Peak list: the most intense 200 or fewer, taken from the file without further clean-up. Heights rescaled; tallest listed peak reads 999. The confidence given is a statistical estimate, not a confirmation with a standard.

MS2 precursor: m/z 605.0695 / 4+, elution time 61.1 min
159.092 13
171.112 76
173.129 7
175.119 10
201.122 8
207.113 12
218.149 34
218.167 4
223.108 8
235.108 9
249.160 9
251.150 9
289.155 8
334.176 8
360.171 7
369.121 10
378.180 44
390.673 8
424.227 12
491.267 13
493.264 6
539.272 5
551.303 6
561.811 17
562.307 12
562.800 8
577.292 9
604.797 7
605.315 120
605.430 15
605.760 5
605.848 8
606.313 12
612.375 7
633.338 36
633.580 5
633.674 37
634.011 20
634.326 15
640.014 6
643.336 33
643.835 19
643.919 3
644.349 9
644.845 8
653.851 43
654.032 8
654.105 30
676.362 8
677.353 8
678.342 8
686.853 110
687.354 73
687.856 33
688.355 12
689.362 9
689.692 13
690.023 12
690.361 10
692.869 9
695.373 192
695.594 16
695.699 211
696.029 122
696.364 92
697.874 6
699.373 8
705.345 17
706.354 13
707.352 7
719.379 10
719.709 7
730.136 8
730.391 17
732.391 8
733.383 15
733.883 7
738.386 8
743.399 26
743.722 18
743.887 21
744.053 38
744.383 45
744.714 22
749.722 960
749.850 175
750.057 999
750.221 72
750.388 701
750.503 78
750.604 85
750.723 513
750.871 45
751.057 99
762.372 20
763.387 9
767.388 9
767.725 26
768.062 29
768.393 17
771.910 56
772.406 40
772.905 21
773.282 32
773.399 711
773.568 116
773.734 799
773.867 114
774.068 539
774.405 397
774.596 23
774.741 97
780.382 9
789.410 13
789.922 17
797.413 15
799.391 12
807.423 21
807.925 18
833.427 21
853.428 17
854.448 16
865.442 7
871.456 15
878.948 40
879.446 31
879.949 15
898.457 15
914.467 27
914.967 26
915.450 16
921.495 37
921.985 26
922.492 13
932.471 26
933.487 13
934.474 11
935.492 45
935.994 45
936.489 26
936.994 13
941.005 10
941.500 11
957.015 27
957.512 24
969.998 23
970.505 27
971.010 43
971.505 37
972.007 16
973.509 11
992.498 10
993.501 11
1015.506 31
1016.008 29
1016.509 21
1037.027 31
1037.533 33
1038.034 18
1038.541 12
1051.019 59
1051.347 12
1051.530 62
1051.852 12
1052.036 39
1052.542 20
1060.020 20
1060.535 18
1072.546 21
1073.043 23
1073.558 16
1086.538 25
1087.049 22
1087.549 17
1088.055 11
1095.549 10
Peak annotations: 218.149 y2 +AK, 378.180 y3 +C[Carbamidomethyl], 491.267 y4 +I, 853.428 y7 +FSQ, 561.811 y9 2+ +IR, 643.336 y10 2+ +Y, 686.853 y11 2+ +S, 743.399 y12 2+ +L, 771.910 y13 2+ +G, 807.423 y14 2+ +A, 871.456 y15 2+ +Q, 633.338 y16 3+ +R, 695.373 y17 3+ +W, 749.722 y18 3+ +Y, 773.399 y19 3+ +A, 171.112 b2 +VA, 334.176 b3 +Y, 676.362 b5 +WR, 932.471 b8 +QAG, 201.122 y2-NH3, 360.171 y3-H2O, 992.498 y8-NH3, 634.326 y10-H2O 2+, 678.342 y11-NH3 2+, 763.387 y13-NH3 2+, 941.005 y16-NH3 2+, 914.467 b8-H2O, 915.450 b8-NH3, 207.113 int. AY-CO, 235.108 int. AY, 577.292 int. AYWR, 159.092 imm W, 562.307 y9 2+ isotope, 633.674 y16 3+ isotope, 634.011 y16 3+ 2nd isotope, 643.835 y10 2+ isotope, 687.354 y11 2+ isotope, 687.856 y11 2+ 2nd isotope, 688.355 y11 2+ 3rd isotope, 750.057 y18 3+ isotope, 750.388 y18 3+ 2nd isotope, 750.723 y18 3+ 3rd isotope, 772.406 y13 2+ isotope, 772.905 y13 2+ 2nd isotope, 773.734 y19 3+ isotope, 774.068 y19 3+ 2nd isotope, 774.405 y19 3+ 3rd isotope, 807.925 y14 2+ isotope, 941.500 y16-NH3 2+ isotope, 993.501 y8-NH3 isotope
Sequences that fit:
1. VAYWRQAGLSYIRFSQIC[Carbamidomethyl]AK | 0.99
Modified residues: carbamidomethylation on C18
Molecular formula: C111H169N31O28S
Calculated mass: 2416.2474 Da
Error: +0.6 ppm
Explained intensity: 66%
Cleavages seen: 15 of 19
Source protein: ATP synthase F(1) complex subunit epsilon, mitochondrial (Atp5f1e, P56382)
Protein positions: 2-21

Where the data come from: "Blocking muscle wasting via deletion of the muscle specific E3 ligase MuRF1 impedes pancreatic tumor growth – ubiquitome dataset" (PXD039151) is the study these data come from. Species sampled: Mus musculus. The digesting enzyme was trypsin. Fragmentation by HCD; spectra measured on Orbitrap Fusion Lumos.